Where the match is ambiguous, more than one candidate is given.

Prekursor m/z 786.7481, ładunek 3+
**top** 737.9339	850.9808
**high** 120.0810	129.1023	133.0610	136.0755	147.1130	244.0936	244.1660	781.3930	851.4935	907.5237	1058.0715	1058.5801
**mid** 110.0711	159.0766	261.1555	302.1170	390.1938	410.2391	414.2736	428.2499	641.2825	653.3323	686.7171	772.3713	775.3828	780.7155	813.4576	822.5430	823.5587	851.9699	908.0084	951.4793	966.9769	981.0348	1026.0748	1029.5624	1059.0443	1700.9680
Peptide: DQGPM[Oxidation]LPEPPKN[Deamidated]QSPVVLGPIK
P(correct): 65%
Lower-ranked matches: DQGPM[Oxidation]LPEPPKNQ[Deamidated]SPVVLGPIK 20%; anything else 15%
The fragments leave the site open.
Source protein: Microtubule-associated protein 6 (Map6, Q7TSJ2); Protein's organism: Mus musculus; Precursor neutral mass: 2357.222 Da
Fragment ions, taking the likeliest candidate: 737.9339 -> y14(2+) | 850.9808 -> y16(2+) | 1058.5801 -> y20(2+)+i | 1058.0715 -> y20(2+) | 129.1023 -> y1-18 | 244.0936 -> b2 | 907.5237 -> y17(2+) | 147.1130 -> y1 | 822.5430 -> y8 | 1029.5624 -> y19(2+) | 414.2736 -> y4 | 981.0348 -> y18(2+) | 1700.9680 -> y16 | 686.7171 -> y19(3+) | 1026.0748 -> y20-64(2+) | 302.1170 -> internal-GPM[Oxidation]

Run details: Species in the dataset: Homo sapiens and Mus musculus. The sample: strain: C57BL/6; material: cerebellum; genotype: wild type; extract: whole tissue lysate (8 M urea); method: Orbitrap Exploris 480. The protein sample was treated with trypsin for digestion. Fragmentation technique: HCD.